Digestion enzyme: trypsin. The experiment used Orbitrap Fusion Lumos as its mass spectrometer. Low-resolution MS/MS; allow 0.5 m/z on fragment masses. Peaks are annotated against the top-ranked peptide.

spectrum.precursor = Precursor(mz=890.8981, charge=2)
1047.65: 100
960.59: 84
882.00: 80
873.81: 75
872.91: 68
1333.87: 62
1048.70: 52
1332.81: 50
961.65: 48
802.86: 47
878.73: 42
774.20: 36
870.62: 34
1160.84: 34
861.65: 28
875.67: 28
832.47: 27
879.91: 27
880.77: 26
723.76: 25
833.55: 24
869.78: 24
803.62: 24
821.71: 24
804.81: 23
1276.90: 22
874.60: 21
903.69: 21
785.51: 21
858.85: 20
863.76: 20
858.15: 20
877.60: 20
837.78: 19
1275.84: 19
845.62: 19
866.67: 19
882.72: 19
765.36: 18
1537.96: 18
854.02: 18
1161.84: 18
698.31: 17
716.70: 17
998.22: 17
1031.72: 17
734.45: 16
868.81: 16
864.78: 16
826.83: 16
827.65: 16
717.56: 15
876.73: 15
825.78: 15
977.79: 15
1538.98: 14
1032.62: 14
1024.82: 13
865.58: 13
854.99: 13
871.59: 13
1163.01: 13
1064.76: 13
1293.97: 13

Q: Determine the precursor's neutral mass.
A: Multiplying (m/z − 1.00728) by 2 gives a neutral mass of 1779.782 Da.

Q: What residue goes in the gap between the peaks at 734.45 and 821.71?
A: The match is serine (S): gap 87.26, residue mass 87.03.

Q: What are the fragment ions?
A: 1047.65 (y10) | 960.59 (y9) | 882.00 (precursor-H2O 2+) | 1048.70 (y10 isotope) | 1332.81 (y13) | 961.65 (y9 isotope) | 878.73 (b9) | 774.20 (y15 2+) | 1160.84 (y11) | 832.47 (y7) | 879.91 (b9 isotope) | 723.76 (y14 2+) | 821.71 (b8) | 903.69 (y8) | 1275.84 (y12 or b13-H2O) | 1537.96 (b15) | 1161.84 (y11 isotope) | 716.70 (b7-H2O) | 734.45 (b7) | 1538.98 (b15 isotope) | 1064.76 (b11) | 1293.97 (b13)

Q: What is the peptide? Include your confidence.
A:
* FSTIGDLSGADNDDEPK (near certain, 99%)

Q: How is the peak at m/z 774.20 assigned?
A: m/z 774.20 is assigned as y15 2+, that is, the last 15 residues (TIGDLSGADNDDEPK), charge 2+.